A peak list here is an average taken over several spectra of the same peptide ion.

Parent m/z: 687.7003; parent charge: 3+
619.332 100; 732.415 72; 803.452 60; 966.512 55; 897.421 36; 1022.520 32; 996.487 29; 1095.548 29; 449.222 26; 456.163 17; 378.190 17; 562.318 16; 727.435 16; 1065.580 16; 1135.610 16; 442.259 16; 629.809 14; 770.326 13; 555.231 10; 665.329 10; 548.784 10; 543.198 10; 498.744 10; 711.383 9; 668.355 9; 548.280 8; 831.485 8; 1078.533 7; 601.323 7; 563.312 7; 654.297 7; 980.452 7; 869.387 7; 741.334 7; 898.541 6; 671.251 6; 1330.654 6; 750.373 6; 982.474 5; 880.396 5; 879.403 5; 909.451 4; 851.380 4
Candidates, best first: {"ILQSPENDVVYALGLAGSSK": 0.99}
Mods: none
Molecular formula: C91H149N23O31
Intensity explained: 68%
Stretches of unproven order: I1-S4, P5-E6, N7-D8, L15-A16, G17-K20
Ions assigned:
y4	378.19
b4	442.26
internal-PEND	456.16
internal-PENDV	555.23
y6	562.32
y6 isotope	563.31
y7-H2O	601.32
y7	619.33
internal-PENDVV	654.30
b6	668.36
y8	732.42
y9	803.45
b8-H2O	879.40
b8-NH3	880.40
b8	897.42
y10	966.51
b9	996.49
y11	1065.58
b10-NH3	1078.53
b10	1095.55

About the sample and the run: organism=Zea mays. Peptides were fragmented with CID.